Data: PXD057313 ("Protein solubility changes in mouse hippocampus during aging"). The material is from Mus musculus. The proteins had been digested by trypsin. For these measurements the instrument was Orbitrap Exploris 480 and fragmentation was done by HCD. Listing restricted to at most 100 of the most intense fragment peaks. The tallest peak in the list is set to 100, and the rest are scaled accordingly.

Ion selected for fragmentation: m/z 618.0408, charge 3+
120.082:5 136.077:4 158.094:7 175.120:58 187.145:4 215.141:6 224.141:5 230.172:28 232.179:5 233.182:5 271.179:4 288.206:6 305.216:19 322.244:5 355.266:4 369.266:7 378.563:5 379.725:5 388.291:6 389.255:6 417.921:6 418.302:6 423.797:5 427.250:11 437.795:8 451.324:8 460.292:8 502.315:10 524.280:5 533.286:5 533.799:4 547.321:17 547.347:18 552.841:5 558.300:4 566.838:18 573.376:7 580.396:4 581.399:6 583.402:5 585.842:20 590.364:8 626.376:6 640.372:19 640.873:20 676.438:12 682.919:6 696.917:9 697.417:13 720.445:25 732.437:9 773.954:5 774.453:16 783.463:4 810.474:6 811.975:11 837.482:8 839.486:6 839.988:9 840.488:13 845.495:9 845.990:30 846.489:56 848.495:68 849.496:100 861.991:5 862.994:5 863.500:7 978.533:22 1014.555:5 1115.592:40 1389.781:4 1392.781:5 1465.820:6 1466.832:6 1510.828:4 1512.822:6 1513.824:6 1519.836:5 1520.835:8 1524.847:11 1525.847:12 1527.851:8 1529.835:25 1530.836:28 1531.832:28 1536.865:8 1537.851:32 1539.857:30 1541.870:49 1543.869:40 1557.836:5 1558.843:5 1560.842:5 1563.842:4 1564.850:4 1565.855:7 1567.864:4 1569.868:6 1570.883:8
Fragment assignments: y1 175.120 | y2 288.206 | y3 389.255 | y4 460.292 | y5 573.376 | y6 720.445 | y7 849.496 | y8 978.533 | y9 1115.592 | y9 2+ 558.300 | b1 2+ 369.266 | b2 2+ 437.795 | b3 2+ 502.315 | b4 2+ 566.838 | b5 2+ 640.372 | b6 2+ 696.917 | b7 2+ 732.437 | y1-NH3 158.094 | y2-NH3 271.179 | b8-H2O 2+ 773.954 | b8-NH3 2+ 774.453 | immonium F 120.082 | intact tag 305.216 | b5 2+ iso1 640.873 | b6 2+ iso1 697.417
Candidate peptides:
1) (tmtpro)-K(tmtpro)HEEFIATIR (secure)
Chemical formula: C72[13C]14H140N18[15N]4O22
Calculated monoisotopic mass: 1851.0864 Da
Intensity explained: 34%
Backbone bonds with an ion: 9 of 9
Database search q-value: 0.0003
From protein: Zinc finger C2HC domain-containing protein 1A (Zc2hc1a, Q8BJH1)
Residues: 83-92
Taxon: Mus musculus
Observed mass: 1851.101 Da
Order not fixed by the main ion series: none